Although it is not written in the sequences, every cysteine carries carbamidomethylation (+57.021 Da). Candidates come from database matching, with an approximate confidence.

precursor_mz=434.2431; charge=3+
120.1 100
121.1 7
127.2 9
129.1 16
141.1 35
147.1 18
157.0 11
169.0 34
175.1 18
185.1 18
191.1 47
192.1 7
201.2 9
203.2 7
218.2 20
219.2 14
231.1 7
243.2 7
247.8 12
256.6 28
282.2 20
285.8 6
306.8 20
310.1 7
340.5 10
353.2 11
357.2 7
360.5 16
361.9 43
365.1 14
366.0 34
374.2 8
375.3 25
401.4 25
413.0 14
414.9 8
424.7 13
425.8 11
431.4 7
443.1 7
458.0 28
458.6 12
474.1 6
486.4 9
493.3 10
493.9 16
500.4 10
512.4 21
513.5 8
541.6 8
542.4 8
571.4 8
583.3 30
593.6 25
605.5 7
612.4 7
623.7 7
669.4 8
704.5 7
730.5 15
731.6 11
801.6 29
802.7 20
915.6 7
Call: FAPALAFAHSLR
Est. probability: 0.99
Mods: none; Calculated mass: 1299.7088 Da; Matched intensity: 46%; Cleavages seen: 9 of 11; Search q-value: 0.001; Observed mass: 1299.707 Da; Order taken from the database: F1-A2, S10-L11
Assigned peaks: F immonium 120.1, y1 175.1, a2 191.1, b2-H2O 201.2, y10(3+) 361.9, y6(2+) 366.0, y3 375.3, y7(2+) 401.4, y8(2+) 458.0, y9(2+) 493.3, b5 500.4, y4 512.4, y4 M+1 513.5, b6 571.4, y5 583.3, y6 730.5, y7 801.6, y7 M+1 802.7

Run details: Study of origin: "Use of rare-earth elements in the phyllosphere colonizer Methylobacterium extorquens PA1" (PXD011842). The sample was obtained from Methylorubrum extorquens PA1. Proteolysis was carried out with trypsin. Note that the data were acquired on Orbitrap Fusion with HCD fragmentation. Fragment tolerance: 0.5 m/z.